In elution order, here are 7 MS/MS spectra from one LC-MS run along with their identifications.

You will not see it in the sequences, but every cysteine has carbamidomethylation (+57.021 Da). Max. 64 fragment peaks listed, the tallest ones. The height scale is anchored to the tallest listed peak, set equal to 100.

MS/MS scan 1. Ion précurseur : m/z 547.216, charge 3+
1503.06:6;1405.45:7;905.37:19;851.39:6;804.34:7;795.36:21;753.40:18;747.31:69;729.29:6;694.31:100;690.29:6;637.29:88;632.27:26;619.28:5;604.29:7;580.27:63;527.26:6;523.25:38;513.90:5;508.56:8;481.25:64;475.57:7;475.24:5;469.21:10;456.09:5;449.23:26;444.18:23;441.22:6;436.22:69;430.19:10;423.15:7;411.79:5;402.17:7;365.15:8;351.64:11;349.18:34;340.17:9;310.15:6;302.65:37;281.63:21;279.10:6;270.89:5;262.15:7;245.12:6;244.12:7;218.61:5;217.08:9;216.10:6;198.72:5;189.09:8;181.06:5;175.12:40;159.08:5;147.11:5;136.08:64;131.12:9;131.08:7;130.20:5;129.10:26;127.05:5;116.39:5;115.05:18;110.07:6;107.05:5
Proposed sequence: GGS[+79.9663]REYDTGGGSSSSR (99%)
Formula: C59H95N22O31P | Bonds covered: 10 of 15 | Organism: Homo sapiens
Explained peaks:
y1 175.12
y2 262.15
y3 349.18
y4 436.22
y4++ 218.61
y5 523.25
y6 580.27
y7 637.29
y8 694.31
y9 795.36
b2 115.05
b7++ 423.15
y2-NH3 245.12
y6-H2O++ 281.63
y7-H2O 619.28
y7-H2O++ 310.15
b4-H3PO4 340.17
b5-H3PO4 469.21
b6-H3PO4 632.27
b7-H3PO4 747.31
b9-H3PO4 905.37
internal-TG-CO 131.08
internal-TG 159.08
internal-DT-CO 189.09
internal-TGG 216.10
internal-DT 217.08
internal-YD 279.10
Y immonium 136.08

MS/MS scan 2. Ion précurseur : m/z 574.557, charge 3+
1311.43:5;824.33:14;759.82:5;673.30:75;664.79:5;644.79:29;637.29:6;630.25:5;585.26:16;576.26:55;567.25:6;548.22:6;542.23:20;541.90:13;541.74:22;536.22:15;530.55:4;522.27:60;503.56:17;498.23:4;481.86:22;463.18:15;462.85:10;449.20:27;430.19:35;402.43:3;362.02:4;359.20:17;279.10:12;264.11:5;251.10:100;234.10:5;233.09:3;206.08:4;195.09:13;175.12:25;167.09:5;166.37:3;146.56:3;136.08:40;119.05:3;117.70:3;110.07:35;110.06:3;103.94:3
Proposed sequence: DYGHS[+79.9663]SSRDDYPSR (95%)
Formula: C67H97N22O30P | Bonds covered: 8 of 13
Explained peaks:
y1 175.12
y3 359.20
y4 522.27
y5 637.29
y8++ 498.23
y9++ 541.74
y11+++ 462.85
y12+++ 481.86
b2 279.10
y10-H3PO4++ 576.26
y11-H3PO4++ 644.79
y12-H3PO4++ 673.30
a2 251.10
p-H3PO4+++ 541.90
internal-GH-CO 167.09
internal-GH 195.09
H immonium 110.07
Y immonium 136.08
y11+++ iso1 463.18
p-H3PO4+++ iso1 542.23

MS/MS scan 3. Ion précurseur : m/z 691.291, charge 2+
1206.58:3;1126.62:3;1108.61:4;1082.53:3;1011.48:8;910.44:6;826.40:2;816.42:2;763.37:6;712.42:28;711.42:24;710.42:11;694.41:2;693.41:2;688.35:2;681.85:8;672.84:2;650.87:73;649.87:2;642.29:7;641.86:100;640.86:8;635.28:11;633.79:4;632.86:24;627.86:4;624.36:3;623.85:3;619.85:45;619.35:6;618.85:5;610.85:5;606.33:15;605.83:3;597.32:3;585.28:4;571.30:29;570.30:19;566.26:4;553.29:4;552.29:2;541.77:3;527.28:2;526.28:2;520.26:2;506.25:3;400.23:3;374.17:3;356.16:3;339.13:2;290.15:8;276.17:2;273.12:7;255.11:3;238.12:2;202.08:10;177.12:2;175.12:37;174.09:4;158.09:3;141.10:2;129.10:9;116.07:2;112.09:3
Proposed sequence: NSATFKS[+79.9663]FEDR (99%)
Formula: C56H85N16O23P | Bonds covered: 6 of 10 | Organism: Homo sapiens
Explained peaks:
y1 175.12
y2 290.15
y4 566.26
b2 202.08
b3 273.12
b4 374.17
y1-NH3 158.09
y5-H3PO4 635.28
y6-H3PO4 763.37
y7-H3PO4 910.44
y8-H3PO4 1011.48
y8-H3PO4++ 506.25
y9-H3PO4 1082.53
y9-H3PO4++ 541.77
y10-H3PO4++ 585.28
b3-H2O 255.11
b4-H2O 356.16
a2 174.09
R-NH3 immonium 112.09

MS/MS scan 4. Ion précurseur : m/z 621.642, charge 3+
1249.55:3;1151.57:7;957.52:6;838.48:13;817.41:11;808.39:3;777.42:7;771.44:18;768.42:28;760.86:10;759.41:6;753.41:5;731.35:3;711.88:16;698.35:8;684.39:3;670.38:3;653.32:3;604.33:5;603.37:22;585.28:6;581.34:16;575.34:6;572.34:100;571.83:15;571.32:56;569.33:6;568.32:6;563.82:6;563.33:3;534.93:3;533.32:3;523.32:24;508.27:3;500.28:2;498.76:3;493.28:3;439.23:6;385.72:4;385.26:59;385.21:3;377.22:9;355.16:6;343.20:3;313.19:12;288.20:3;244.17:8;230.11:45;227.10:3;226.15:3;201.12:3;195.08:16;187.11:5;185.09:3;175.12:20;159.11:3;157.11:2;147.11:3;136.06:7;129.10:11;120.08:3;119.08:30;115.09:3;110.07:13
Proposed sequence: TQLSQGRSS[+79.9663]PQLDPLR (90%); else TQLSQGRS[+79.9663]SPQLDPLR (10%)
Formula: C74H128N25O29P | Bonds covered: 8 of 15 | Organism: Homo sapiens
Explained peaks (top candidate):
y1 175.12
y2 288.20
y3 385.26
y4 500.28
y7 838.48
y11++ 653.32
y13++ 760.86
y14++ 817.41
b2 230.11
b3 343.20
y1-H2O 157.11
y11-H3PO4++ 604.33
y13-H3PO4++ 711.88
y14-H3PO4++ 768.42
y14-H2O++ 808.39

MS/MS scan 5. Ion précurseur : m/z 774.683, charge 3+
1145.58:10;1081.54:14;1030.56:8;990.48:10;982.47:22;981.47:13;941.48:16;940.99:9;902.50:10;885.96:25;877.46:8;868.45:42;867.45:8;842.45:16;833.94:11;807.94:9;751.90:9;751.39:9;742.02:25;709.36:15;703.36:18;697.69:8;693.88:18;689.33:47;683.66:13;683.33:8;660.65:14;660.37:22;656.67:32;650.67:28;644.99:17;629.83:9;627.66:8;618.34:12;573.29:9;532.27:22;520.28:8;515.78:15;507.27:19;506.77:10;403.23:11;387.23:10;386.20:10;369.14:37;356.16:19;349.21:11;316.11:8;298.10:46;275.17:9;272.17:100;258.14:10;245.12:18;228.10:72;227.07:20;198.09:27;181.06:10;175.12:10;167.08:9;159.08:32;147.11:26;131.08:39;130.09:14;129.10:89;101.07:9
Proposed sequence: SAS[+79.9663]QSS[+79.9663]LDKLDQELKEQQK (85%); else SAS[+79.9663]QS[+79.9663]SLDKLDQELKEQQK (5%); else S[+79.9663]ASQSS[+79.9663]LDKLDQELKEQQK (5%)
Formula: C89H154N26O42P2 | Bonds covered: 14 of 18 | Organism: Homo sapiens
Explained peaks (top candidate):
y1 147.11
y2 275.17
y3 403.23
y4 532.27
y5 660.37
y6++ 387.23
y7 902.50
y8 1030.56
y8++ 515.78
y9 1145.58
y9++ 573.29
y10++ 629.83
y11++ 693.88
y12++ 751.39
y13++ 807.94
b2 159.08
y1-H2O 129.10
y1-NH3 130.09
y2-NH3 258.14
y3-NH3 386.20
y8-H2O++ 506.77
y8-NH3++ 507.27
y14-H3PO4++ 842.45
y15-H3PO4++ 885.96
y16-NH3++ 990.48
b3-H3PO4 228.10
b4-H3PO4 356.16
a2 131.08
p-H3PO4+++ 742.02
Q immonium 101.07
y12++ iso1 751.90

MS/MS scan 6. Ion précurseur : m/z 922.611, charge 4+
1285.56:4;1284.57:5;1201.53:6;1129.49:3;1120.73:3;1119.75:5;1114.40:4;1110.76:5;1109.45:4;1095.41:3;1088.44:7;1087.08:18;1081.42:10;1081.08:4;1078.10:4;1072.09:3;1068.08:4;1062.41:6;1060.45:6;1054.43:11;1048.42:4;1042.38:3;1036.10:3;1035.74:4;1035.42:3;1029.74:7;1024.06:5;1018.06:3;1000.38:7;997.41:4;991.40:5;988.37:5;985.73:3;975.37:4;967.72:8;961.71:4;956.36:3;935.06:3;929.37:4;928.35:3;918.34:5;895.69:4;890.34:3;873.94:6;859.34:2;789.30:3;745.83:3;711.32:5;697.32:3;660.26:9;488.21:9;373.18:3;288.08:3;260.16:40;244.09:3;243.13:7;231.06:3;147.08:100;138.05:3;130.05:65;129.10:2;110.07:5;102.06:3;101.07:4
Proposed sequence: TRDDGDEEGLLT[+79.9663]HS[+79.9663]EEELEHSQDTDADDGALQ (95%)
Formula: C140H217N41O72P2 | Bonds covered: 16 of 31 | Organism: Homo sapiens
Explained peaks:
y1 147.08
y2 260.16
y27+++ 1048.42
b3 373.18
b4 488.21
b6 660.26
b7 789.30
b8 918.34
b9 975.37
b10 1088.44
b11 1201.53
b23+++ 928.35
b25+++ 1000.38
b26+++ 1024.06
b27+++ 1062.41
b29+++ 1119.75
y1-NH3 130.05
y2-NH3 243.13
b12-H3PO4 1284.57
b13-H3PO4++ 711.32
b15-H3PO4++ 859.34
b17-H3PO4++ 988.37
b19-H3PO4++ 1109.45
a10 1060.45
internal-DD 231.06
internal-QD 244.09
internal-DDG 288.08
Q immonium 101.07
E immonium 102.06
H immonium 110.07

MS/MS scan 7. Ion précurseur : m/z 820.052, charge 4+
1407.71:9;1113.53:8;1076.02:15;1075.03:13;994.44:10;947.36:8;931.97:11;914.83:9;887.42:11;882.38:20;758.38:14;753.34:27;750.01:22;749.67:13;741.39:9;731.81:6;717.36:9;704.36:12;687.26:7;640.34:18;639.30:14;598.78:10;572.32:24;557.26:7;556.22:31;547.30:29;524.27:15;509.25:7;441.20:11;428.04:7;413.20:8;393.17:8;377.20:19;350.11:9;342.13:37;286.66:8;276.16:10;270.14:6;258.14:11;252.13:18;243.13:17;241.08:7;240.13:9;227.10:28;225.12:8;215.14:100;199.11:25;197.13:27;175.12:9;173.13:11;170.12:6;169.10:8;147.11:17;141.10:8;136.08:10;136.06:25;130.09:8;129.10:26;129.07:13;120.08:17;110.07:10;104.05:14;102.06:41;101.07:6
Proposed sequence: EIPEDVDMEEEKES[+79.9663]EDS[+79.9663]DEENDFTEK (90%)
Formula: C126H191N29O67P2S | Bonds covered: 8 of 25 | Organism: Homo sapiens
Explained peaks:
y1 147.11
y2 276.16
y3 377.20
y4 524.27
y5 639.30
y6 753.34
y7 882.38
b2 243.13
y1-H2O 129.10
y1-NH3 130.09
y2-H2O 258.14
b2-H2O 225.12
a1 102.06
a2 215.14
internal-PED 342.13
internal-PEDVD 556.22
internal-PEDVDM 687.26
M immonium 104.05
F immonium 120.08

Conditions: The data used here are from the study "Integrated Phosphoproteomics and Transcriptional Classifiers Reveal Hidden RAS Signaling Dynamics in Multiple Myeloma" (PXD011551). The sample is from Homo sapiens. Phosphoproteomics of human multiple myeloma cell lines to study RAS-related signaling. Here two lines, MM.1S and AMO-1, are profiled in three biological replicates each, label-free. The sample: health: multiple myeloma; strain: AMO-1; extract: phosphopeptide enrichment (Fe3+-IMAC). The sample was digested using trypsin. Spectra from Q Exactive Plus, fragmentation method HCD.